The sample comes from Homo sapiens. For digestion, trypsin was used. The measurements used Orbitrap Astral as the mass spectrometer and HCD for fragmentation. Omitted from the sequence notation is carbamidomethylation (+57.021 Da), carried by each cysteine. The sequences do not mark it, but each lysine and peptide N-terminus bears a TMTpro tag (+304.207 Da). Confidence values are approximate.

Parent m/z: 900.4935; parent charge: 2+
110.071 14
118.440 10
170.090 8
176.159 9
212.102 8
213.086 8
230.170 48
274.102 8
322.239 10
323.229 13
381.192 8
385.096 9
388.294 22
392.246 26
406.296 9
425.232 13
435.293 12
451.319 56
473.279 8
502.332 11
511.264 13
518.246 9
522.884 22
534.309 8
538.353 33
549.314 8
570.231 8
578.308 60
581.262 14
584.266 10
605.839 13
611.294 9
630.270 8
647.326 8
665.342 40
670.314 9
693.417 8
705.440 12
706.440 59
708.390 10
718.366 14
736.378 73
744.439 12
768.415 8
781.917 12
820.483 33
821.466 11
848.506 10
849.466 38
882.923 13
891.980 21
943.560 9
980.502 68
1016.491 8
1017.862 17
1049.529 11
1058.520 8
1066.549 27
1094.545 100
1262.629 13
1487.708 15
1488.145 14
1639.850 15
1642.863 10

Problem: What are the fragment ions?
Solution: 212.102 NP internal, 274.102 ADS internal, 392.246 b1, 435.293 a2, 451.319 y1, 538.353 y2, 578.308 b3, 647.326 b4-H2O, 665.342 b4, 706.440 y4, 718.366 b5-H2O, 736.378 b5, 820.483 y5, 821.466 a6, 849.466 b6, 891.980 p-NH3(2+), 980.502 b7, 1066.549 a8, 1094.545 b8, 1262.629 b10

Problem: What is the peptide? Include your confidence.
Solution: {"SADSAIMNPASK": "high, 99%"}

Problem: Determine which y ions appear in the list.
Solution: y1, y2, y4 and y5.

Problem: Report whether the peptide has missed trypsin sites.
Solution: No, none.

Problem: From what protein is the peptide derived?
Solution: Clathrin heavy chain 1 (CLTC, Q00610), residues 67 to 78.

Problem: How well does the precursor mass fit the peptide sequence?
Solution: m/z calculated: 900.4945. Resulting error: -1.1 ppm.